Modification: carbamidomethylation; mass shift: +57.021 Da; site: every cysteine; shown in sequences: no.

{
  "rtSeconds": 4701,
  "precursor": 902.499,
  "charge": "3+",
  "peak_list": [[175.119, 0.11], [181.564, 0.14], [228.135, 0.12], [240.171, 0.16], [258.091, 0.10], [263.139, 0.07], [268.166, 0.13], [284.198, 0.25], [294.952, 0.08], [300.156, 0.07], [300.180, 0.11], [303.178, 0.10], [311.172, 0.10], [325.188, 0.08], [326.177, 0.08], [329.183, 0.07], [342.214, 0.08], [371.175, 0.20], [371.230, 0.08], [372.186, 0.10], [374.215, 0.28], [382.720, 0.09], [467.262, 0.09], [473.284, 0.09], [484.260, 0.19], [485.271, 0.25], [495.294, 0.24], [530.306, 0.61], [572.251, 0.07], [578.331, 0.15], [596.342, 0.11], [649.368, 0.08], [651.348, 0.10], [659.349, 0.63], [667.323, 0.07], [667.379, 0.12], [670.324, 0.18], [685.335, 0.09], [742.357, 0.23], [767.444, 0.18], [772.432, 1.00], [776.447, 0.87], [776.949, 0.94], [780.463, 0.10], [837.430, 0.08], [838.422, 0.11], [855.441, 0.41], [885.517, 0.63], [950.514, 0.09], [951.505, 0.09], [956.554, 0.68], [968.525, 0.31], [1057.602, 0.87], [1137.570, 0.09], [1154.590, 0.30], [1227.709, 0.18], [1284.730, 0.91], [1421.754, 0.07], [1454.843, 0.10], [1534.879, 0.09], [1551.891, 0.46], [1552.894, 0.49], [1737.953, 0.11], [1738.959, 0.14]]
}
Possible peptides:
  IK[Acetyl]SNPCLIGEPGIGK[Acetyl]TAIIEGVAQR, high, 90%
Mods: acetylation on K2 and acetylation on K15
Calculated mass: 2704.4582 Da
Intensity explained: 89%
Protein: Heat shock protein 104 (HSP104, P31539)
Protein positions: 204-228
Taxon: Saccharomyces cerevisiae
Neutral mass: 2704.475 Da
Order not shown by the fragments: I1-K2, P5-C6, G9-E10, G12-I13
Ions assigned: 772.43 is y(7)+, 776.95 is y(15)++ M+1, 1284.73 is y(12)+, 1057.60 is y(10)+, 776.45 is y(15)++, 956.55 is y(9)+, 885.52 is y(8)+, 659.35 is y(6)+, 530.31 is y(5)+, 1552.89 is y(15)+ M+1, 1551.89 is y(15)+, 855.44 is b(7)+, 968.53 is b(8)+, 1154.59 is b(10)+, 374.22 is y(3)+, 284.20 is b(2)+, 485.27 is b(4)+, 495.29 is int PGIGK[Acetyl], 742.36 is b(6)+, 371.18 is int PCL, 484.26 is int PCLI, 1227.71 is y(11)+, 767.44 is y(15)-H2O++, 670.32 is int PCLIGE, 1738.96 is y(17)+ M+1, 268.17 is int PGI, 228.14 is int GK[Acetyl], 838.42 is b(7)-NH3+, 175.12 is y(1)+, 1737.95 is y(17)+, 596.34 is int PGIGK[Acetyl]T, 311.17 is int GK[Acetyl]T-H2O, 303.18 is y(2)+, 372.19 is int K[Acetyl]SN, 1454.84 is y(14)+, 258.09 is int PC, 1137.57 is b(10)-NH3+, 467.26 is b(4)-H2O+, 950.51 is b(8)-H2O+, 951.51 is b(8)-NH3+, 473.28 is y(4)+, 837.43 is b(7)-H2O+, 371.23 is b(3)+, 325.19 is int PGIG, 300.16 is int IGE, 329.18 is int GK[Acetyl]T, 1421.75 is b(13)+

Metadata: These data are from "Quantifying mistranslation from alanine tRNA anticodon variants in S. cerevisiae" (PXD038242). Sample source (organism): Saccharomyces cerevisiae. Sample conditions: material: cells; medium: medium lacking leucine and uracil. The proteins were cleaved with trypsin. Instrument used: Orbitrap Eclipse. Fragmentation used: HCD.